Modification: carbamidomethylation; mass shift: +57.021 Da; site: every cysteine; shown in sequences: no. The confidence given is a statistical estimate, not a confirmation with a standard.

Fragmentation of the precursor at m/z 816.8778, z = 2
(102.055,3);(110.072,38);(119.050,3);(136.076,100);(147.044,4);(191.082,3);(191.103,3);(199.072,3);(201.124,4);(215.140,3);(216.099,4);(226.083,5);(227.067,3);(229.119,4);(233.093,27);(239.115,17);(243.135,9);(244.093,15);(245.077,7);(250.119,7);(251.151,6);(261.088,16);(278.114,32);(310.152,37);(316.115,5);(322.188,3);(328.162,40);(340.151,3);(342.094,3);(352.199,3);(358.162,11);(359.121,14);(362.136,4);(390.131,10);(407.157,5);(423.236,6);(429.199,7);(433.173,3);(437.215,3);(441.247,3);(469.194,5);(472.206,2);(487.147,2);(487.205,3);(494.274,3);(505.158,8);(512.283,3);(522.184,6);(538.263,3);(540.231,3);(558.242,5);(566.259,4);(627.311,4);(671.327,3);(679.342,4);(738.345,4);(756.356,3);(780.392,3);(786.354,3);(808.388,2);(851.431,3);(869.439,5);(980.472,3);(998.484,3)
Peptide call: YNEDLELEDAIHTA
Confidence in the match: near certain
PTMs: none | Molecular formula: C70H105N17O28 | Error: +5.8 ppm | Intensity explained: 84% | From protein: Proteasome subunit alpha type-2 (PSMA2, P25787) | Residues: 178-191 | Precursor neutral mass: 1631.741 Da | Order not fixed by the main ion series: Y1-N2, T13-A14
Peak labels: 102.055 imm(E); 110.072 imm(H); 136.076 imm(Y); 191.103 y2; 201.124 int(DL-CO); 215.140 int(LE-CO); 216.099 int(NE-CO); 226.083 int(NE-H2O); 227.067 int(ED-H2O); 229.119 int(DL); 239.115 int(HT); 243.135 int(LE); 244.093 int(NE); 245.077 int(ED); 250.119 a2; 251.151 int(IH); 261.088 b2-NH3; 278.114 b2; 310.152 y3-H2O; 316.115 int(EDA); 322.188 int(AIH); 328.162 y3; 340.151 int(EDL-H2O); 352.199 int(IHT); 358.162 int(EDL); 359.121 int(NED); 390.131 b3-NH3; 407.157 b3; 423.236 y4-H2O; 429.199 int(LEDA); 437.215 int(DAIH); 441.247 y4; 472.206 int(NEDL); 487.205 int(EDLE); 494.274 y5-H2O; 505.158 b4-NH3; 512.283 y5; 522.184 b4; 627.311 y6; 738.345 y7-H2O; 756.356 y7; 851.431 y8-H2O; 869.439 y8; 980.472 y9-H2O; 998.484 y9

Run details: Sample origin: Homo sapiens. Recorded for this sample: clinical group: histologically normal; time: adult; material: B cells; extract: basic reversed-phase peptide fractionation; method: basic reversed-phase fractionation, LTQ Orbitrap Velos; fraction: 06. The fragmentation method was HCD.